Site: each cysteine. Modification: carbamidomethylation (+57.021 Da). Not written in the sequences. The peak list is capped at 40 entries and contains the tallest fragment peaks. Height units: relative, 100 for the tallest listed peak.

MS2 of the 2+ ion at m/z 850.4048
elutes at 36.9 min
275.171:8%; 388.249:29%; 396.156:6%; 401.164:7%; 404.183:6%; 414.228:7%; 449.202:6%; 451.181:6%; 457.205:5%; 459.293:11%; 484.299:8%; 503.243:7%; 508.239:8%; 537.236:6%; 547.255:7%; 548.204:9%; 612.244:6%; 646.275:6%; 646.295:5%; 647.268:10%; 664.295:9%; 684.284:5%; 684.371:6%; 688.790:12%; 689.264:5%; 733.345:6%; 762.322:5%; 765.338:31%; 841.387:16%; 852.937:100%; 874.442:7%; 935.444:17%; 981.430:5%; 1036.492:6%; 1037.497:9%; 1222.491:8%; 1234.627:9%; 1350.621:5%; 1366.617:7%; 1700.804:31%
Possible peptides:
  AYVDSQTSEEMAIQK [90%]
Molecular formula: C71H114N18O28S; Calculated mass: 1698.7771 Da; Mass error: +10.6 ppm; Matched intensity: 36%; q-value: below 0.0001; Source protein: Glutamine--tRNA ligase (SAMN05444388_101932, A0A1M5HN36); Measured neutral mass: 1698.795 Da
Explained peaks: b(7) (765.338); y(3) (388.249); y(8) (935.444); parent-H2O^2 (841.387); y(4) (459.293); b(6)-NH3 (647.268); b(6) (664.295); y(2) (275.171); y(12) (1366.617); b(6)-H2O (646.275); y(9) (1036.492); b(4) (449.202); y(13)^2 (733.345); b(9) (981.430)

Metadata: Species of origin: Flavobacterium johnsoniae. Experimental condition: medium: CYE medium. The peptides result from digestion with trypsin. The peptides were measured on timsTOF Pro.